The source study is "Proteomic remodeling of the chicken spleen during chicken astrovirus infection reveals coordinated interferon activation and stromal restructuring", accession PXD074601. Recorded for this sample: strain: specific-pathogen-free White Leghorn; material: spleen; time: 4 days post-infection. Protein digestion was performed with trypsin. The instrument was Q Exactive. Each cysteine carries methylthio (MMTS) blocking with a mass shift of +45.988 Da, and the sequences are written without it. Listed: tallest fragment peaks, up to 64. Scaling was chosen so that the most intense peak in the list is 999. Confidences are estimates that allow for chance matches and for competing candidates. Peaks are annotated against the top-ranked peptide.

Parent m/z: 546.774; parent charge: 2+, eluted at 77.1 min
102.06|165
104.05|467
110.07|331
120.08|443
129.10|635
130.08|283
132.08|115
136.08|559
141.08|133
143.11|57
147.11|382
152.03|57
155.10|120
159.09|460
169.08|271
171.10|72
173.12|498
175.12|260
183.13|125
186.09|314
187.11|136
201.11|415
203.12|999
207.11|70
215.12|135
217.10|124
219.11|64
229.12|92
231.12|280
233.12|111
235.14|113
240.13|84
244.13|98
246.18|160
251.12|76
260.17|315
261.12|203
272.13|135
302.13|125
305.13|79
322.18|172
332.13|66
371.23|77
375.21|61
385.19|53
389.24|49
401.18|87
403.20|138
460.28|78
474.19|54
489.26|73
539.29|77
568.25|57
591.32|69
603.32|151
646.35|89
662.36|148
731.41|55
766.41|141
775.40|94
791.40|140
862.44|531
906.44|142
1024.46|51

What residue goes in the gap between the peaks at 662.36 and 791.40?
gap=129.04; residue=glutamate (E); residue mass=129.04

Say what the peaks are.
102.06: Imm-E; 104.05: Imm-M; 147.11: y1; 203.12: a2; 231.12: b2; 332.13: internal-EAM; 371.23: y3-H2O; 389.24: y3; 460.28: y4; 591.32: y5; 662.36: y6; 791.40: y7; 862.44: y8

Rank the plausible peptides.
1. MVAEAMAELK - secure, 99%

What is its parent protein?
Malate dehydrogenase (MDH2, E1BVT3), residues 314 to 323.

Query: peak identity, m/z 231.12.
m/z 231.12 is b2: the first 2 residues (MV), charge 1+.

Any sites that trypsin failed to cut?
None were missed.

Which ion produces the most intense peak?
mz=203.12; ion=a2; description=the first 2 residues (MV), charge 1+, minus CO